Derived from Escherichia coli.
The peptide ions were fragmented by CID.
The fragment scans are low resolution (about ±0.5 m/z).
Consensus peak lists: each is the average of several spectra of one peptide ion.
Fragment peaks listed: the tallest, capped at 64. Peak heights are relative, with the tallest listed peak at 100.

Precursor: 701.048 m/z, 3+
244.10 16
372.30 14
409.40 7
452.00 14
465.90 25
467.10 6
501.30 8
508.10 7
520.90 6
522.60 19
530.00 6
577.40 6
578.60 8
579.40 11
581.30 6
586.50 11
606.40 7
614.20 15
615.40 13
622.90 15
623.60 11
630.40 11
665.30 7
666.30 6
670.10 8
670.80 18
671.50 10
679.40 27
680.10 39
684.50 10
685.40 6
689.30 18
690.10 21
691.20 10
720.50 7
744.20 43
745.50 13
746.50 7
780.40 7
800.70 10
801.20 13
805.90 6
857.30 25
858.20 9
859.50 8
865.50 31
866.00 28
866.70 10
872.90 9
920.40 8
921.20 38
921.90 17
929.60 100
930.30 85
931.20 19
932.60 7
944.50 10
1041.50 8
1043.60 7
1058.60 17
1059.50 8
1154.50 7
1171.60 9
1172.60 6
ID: IEHLINPILNSLNEEQPK - near certain, 99%
Mods: none
Molecular formula: C93H153N25O30
Theoretical neutral mass: 2100.1215 Da
Share of listed intensity explained: 61%
Cleavages seen: 12 of 17
Species: Escherichia coli
Stretches of unproven order: I1-I5, P17-K18
Labelled peaks: y2 (244.10), y3 (372.30), b7^2 (409.40), b8^2 (465.90), y4 (501.30), b9^2 (522.60), y9^2 (530.00), y10-H2O^2 (577.40), b10^2 (579.40), y10^2 (586.50), b5 (606.40), b11^2 (622.90), y5 (630.40), b12^2 (679.40), b6 (720.50), y6 (744.20), b14^2 (801.20), y7 (857.30), y7 isotope (858.20), b15^2 (865.50), b16-H2O^2 (920.40), y16-H2O^2 or b16-NH3^2 (921.20), b16^2 (929.60), y16^2 or b8 (930.30), y8 (944.50), b9 (1043.60), y9 (1058.60), y9 isotope (1059.50), y10-NH3 (1154.50), y10 (1171.60), y10 isotope (1172.60)